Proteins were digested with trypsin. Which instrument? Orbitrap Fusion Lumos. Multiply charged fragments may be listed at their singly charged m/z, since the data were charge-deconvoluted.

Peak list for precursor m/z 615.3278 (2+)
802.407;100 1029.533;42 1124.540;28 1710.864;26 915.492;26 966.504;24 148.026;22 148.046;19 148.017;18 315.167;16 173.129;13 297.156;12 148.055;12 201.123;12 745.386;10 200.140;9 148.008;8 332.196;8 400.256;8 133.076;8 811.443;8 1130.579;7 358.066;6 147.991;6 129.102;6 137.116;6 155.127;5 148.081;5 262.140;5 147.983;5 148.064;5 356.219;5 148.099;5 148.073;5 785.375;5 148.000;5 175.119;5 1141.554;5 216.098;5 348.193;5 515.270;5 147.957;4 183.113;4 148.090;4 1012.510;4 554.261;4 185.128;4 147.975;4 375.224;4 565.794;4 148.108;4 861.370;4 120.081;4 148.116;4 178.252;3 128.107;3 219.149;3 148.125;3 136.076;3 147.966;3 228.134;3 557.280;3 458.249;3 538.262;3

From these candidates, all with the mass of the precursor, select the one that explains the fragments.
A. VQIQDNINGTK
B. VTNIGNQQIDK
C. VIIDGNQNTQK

B, which is VTNIGNQQIDK. Matched b and y fragment ions: 4 for A, 12 for B and 2 for C.

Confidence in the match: 99%
Annotation: y1-H2O = 129.10, a2 = 173.13, b2-H2O = 183.11, internal NI-CO = 200.14, b2 = 201.12, internal TN = 216.10, internal NI = 228.13, y2 = 262.14, b3-H2O = 297.16, b3 = 315.17, y3 = 375.22, y8++ = 458.25, y9++ = 515.27, y10-NH3++ = 557.28, y10++ = 565.79, y6 = 745.39, y7-NH3 = 785.38, y7 = 802.41, y8 = 915.49, y9-NH3 = 1012.51, y9 = 1029.53, y10 = 1130.58